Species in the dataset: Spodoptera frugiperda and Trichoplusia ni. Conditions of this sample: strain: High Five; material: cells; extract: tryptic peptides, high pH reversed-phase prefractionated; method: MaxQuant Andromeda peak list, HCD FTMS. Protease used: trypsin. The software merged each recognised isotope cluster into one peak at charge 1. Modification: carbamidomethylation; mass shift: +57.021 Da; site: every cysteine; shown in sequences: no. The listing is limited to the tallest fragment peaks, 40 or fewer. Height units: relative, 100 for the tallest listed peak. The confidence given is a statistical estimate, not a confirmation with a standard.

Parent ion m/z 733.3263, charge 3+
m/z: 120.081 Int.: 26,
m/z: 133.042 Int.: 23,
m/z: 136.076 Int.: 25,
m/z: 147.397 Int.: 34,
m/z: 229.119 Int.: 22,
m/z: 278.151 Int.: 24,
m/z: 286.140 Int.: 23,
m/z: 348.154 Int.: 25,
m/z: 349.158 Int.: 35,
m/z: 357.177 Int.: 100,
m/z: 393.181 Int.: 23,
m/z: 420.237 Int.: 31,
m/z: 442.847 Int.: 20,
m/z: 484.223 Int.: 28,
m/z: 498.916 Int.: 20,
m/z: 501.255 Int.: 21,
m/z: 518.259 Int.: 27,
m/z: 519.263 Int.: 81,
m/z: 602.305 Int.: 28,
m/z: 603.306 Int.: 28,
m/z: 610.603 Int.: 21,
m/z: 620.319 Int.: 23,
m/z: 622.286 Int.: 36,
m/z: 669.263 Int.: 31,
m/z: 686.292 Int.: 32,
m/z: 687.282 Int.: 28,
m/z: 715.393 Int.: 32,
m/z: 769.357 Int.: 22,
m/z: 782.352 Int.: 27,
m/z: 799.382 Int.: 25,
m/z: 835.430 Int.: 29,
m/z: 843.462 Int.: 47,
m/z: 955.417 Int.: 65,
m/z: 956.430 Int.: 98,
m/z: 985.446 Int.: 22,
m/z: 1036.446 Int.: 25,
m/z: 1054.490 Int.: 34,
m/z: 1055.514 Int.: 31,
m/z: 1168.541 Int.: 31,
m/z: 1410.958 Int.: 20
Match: QHYEQLNACVDAFSAAMDK (probable)
Modifications: only the fixed ones | Share of listed intensity explained: 32% | Bond coverage: 7 of 18 | Protein match: N-terminal acetyltransferase B complex subunit MDM20 homolog (LOC113502879, A0A7E5WIA1) | Residues the ladder does not order: Q1-Q5, N7-C9, D11-A12, S14-A16, M17-K19
Interpreted peaks: 393.181 -> y3, 622.286 -> y6, 769.357 -> y7, 955.417 -> y9, 1054.490 -> y10, 686.292 -> b5, 799.382 -> b6, 669.263 -> b5-NH3, 782.352 -> b6-NH3, 484.223 -> b8-NH3++, 286.140 -> internal VDA, 120.081 -> immonium F, 133.042 -> immonium C(cam), 136.076 -> immonium Y